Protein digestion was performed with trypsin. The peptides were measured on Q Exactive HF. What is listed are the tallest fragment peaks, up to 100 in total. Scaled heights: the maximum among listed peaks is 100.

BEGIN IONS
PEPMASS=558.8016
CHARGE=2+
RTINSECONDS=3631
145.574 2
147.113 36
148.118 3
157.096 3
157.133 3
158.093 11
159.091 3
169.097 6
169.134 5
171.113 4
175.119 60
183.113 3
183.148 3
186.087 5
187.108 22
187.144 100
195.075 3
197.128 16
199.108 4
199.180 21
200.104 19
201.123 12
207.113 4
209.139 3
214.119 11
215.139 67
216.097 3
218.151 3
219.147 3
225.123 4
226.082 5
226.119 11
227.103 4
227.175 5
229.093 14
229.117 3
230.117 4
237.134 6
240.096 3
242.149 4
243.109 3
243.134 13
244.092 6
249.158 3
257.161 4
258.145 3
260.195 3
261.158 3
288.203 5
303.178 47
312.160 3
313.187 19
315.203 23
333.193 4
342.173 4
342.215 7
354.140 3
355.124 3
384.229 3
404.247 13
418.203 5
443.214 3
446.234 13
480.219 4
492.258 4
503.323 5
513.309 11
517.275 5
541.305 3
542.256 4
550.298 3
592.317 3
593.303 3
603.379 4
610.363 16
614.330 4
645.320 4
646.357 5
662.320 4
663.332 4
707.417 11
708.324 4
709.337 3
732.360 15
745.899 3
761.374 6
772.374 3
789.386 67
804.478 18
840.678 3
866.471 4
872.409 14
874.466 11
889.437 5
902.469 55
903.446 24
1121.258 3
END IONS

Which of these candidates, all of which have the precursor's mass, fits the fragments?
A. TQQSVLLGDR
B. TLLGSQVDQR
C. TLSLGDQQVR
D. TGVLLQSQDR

Chosen: B (TLLGSQVDQR).

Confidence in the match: good, 90%
Interpreted peaks: 158.093: y1-NH3; 171.113: LG internal; 175.119: y1; 187.144: a2; 197.128: b2-H2O; 199.180: LL-CO internal; 215.139: b2; 216.097: SQ internal; 227.175: LL internal; 244.092: DQ internal; 258.145: LGS internal; 303.178: y2; 418.203: y3; 517.275: y4; 732.360: y6; 789.386: y7; 902.469: y8